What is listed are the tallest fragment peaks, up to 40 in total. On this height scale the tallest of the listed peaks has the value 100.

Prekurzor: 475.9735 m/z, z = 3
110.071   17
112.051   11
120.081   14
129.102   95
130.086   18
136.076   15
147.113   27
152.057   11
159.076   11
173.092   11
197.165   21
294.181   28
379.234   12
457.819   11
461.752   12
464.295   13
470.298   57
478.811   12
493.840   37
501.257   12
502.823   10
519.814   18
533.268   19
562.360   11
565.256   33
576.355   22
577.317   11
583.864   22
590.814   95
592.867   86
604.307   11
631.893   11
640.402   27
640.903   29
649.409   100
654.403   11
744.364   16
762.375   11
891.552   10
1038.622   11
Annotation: 147.113 [y1] | 294.181 [y2] | 478.811 [y7^2] | 592.867 [y9^2] | 649.409 [y10^2] | 470.298 [b4] | 640.402 [b10^2] | 129.102 [y1-18] | 130.086 [y1-17] | 583.864 [y9-18^2] | 631.893 [b10-17^2] | 110.071 [Imm-H] | 120.081 [Imm-F] | 640.903 [b10^2 isotope]
Candidate: KIIDRKKHIFK
Certainty: near certain, 99%
PTMs: none
Formula: C67H116N20O14
Calculated mass: 1424.8980 Da
Precursor error: +0.5 ppm
Intensity explained: 54%
Bond coverage: 5 of 10
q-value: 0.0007
Precursor neutral mass: 1424.899 Da
Residues whose order the peaks leave open: I3-D4, R5-I9

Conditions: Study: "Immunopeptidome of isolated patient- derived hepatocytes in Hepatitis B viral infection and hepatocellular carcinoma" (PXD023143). Material from Homo sapiens was analysed. Sample conditions: extract: HLA-I bound peptides (immunoprecipitation). Data were acquired on peptides that had not been treated with a protease. Mass spectrometer: Orbitrap Fusion Lumos. Fragmentation method: HCD.